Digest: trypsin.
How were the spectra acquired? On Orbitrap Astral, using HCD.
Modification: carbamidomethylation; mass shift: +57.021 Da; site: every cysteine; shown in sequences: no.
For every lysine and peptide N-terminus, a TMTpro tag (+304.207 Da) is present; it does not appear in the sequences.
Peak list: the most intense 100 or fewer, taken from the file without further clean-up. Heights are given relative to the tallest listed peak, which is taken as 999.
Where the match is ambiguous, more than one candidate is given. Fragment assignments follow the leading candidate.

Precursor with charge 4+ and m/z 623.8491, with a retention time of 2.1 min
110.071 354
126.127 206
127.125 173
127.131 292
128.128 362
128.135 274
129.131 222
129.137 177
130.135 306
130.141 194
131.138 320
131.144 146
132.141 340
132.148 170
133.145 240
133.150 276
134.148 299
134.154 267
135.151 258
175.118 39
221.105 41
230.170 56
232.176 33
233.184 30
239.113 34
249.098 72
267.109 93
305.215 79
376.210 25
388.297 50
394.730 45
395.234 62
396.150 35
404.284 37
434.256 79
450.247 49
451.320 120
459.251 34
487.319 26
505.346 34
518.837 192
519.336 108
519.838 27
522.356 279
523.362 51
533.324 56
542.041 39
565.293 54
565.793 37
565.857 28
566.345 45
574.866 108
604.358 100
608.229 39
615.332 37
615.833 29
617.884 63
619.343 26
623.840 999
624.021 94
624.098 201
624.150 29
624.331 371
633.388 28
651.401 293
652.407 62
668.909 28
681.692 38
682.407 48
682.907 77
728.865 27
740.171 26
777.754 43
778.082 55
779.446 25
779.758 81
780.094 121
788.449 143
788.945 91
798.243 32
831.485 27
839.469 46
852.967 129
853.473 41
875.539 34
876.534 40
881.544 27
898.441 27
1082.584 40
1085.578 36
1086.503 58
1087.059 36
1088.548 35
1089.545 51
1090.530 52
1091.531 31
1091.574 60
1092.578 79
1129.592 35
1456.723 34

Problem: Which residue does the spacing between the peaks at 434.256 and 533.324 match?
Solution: They sit 99.068 apart, and that matches valine (V) (residue mass 99.068).

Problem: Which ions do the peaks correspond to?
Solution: 110.07 -> imm(H), 126.13 -> tag reporter, 127.13 -> tag reporter, 127.13 -> tag reporter, 128.13 -> tag reporter, 128.14 -> tag reporter, 129.13 -> tag reporter, 129.14 -> tag reporter, 130.14 -> tag reporter, 130.14 -> tag reporter, 131.14 -> tag reporter, 131.14 -> tag reporter, 132.14 -> tag reporter, 132.15 -> tag reporter, 133.15 -> tag reporter, 133.15 -> tag reporter, 134.15 -> tag reporter, 134.15 -> tag reporter, 135.15 -> tag reporter, 239.11 -> int EH-CO, 249.10 -> int EH-H2O, 267.11 -> int EH, 305.22 -> cleaved tag, 394.73 -> y4++, 396.15 -> int EHE, 434.26 -> b1+, 450.25 -> y5-H2O++, 451.32 -> y1+, 459.25 -> y5++, 518.84 -> b4++, 519.34 -> b4++ isotope, 519.84 -> b4++ 2nd isotope, 522.36 -> y2+, 523.36 -> y2+ isotope, 533.32 -> b2+, 565.29 -> y7++, 565.79 -> y7++ isotope, 604.36 -> b3+, 608.23 -> int PDEHE, 617.88 -> b6++, 619.34 -> precursor-H2O++++, 633.39 -> y3-H2O+, 651.40 -> y3+, 652.41 -> y3+ isotope, 682.41 -> b7++, 682.91 -> b7++ isotope, 728.87 -> y10++, 779.45 -> b9-H2O++, 788.45 -> y4+, 852.97 -> b10++, 853.47 -> b10++ isotope, 1129.59 -> y7+, 1456.72 -> y10+

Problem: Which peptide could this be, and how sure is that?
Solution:
* EVAKPTEPDEHEAK - 99%